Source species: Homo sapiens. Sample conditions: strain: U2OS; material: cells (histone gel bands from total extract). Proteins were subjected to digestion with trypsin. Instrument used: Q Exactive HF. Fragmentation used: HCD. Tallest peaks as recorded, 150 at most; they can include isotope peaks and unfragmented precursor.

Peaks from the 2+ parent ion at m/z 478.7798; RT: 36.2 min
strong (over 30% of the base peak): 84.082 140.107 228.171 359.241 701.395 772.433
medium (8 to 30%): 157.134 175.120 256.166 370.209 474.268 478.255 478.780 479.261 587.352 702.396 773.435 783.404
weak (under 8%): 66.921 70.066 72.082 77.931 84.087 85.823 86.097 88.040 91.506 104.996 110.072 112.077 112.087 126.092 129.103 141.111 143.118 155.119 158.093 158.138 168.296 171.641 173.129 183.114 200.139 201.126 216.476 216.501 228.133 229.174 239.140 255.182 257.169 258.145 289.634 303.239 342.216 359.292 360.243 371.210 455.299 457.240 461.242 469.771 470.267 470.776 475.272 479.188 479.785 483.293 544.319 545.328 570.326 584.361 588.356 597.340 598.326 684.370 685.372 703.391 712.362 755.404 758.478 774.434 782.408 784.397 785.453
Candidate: K(prop)ANLDK(prop)R (strong); or (prop)-KANLDK(prop)R (very weak)
The site of the modification is ambiguous.
Formula: C41H73N13O13
Precursor mass error: -0.0 ppm
Bond coverage: 6 of 6
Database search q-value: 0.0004
From protein: eIF5-mimic protein 1 (BZW2, Q9Y6E2)
Measured neutral mass: 955.545 Da
Order not shown by the fragments: none
Fragment assignments, taking the likeliest candidate:
701.40 → y(5)
228.17 → a(2)
359.24 → y(2)
772.43 → y(6)
157.13 → a(1)
256.17 → b(2)
702.40 → y(5) 13C
370.21 → b(3)
474.27 → y(3)
773.44 → y(6) 13C
587.35 → y(4)
175.12 → y(1)
478.78 → p²⁺
360.24 → y(2) 13C
684.37 → y(5)-NH3
229.17 → a(2) 13C
483.29 → b(4)
588.36 → y(4) 13C
239.14 → b(2)-NH3
342.22 → a(3)
86.10 → Imm-L/I
598.33 → b(5)
755.40 → y(6)-NH3
470.27 → p-NH3²⁺
475.27 → y(3) 13C
455.30 → a(4)
158.09 → y(1)-NH3
257.17 → b(2) 13C
228.13 → internal-NL
685.37 → y(5)-NH3 13C
200.14 → internal-NL-CO
774.43 → y(6) 13C2
371.21 → b(3) 13C
469.77 → p-H2O²⁺
570.33 → y(4)-NH3
158.14 → a(1) 13C
457.24 → y(3)-NH3
112.09 → Imm-R-NH3
88.04 → Imm-D